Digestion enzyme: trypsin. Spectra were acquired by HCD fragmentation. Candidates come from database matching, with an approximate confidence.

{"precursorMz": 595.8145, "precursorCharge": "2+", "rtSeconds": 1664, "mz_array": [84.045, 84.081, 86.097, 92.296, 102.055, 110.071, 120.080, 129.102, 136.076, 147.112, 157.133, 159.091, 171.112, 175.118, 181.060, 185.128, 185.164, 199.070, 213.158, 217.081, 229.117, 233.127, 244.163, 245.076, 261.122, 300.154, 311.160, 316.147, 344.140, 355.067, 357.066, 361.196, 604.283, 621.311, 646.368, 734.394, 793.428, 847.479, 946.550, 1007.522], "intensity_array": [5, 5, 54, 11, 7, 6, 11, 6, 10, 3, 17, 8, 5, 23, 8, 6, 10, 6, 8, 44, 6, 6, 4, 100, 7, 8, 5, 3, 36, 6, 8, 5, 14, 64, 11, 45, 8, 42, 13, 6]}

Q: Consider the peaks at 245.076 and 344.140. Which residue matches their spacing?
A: The step is 99.064; valine (V) has residue mass 99.068 and matches it.

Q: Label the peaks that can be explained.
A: 175.118 = y1 +R | 361.196 = y2 +W | 621.311 = y4 +PY | 311.160 = y4++ | 734.394 = y5 +L | 847.479 = y6 +I | 946.550 = y7 +V | 245.076 = b2 +DE | 344.140 = b3 +V | 604.283 = y4-NH3 | 217.081 = a2 | 316.147 = a3 | 185.164 = int VI-CO | 213.158 = int VI | 229.117 = int EV | 233.127 = int PY-CO | 261.122 = int PY | 84.045 = immonium E-H2O | 86.097 = immonium L/I | 102.055 = immonium E | 136.076 = immonium Y | 159.091 = immonium W

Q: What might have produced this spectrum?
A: DEVILPYWR (0.99)

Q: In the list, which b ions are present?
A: b2 and b3.

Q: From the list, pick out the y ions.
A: y1, y2, y4, y5, y6 and y7.

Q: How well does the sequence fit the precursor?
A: Theoretical m/z 595.8139; mass error +1.1 ppm.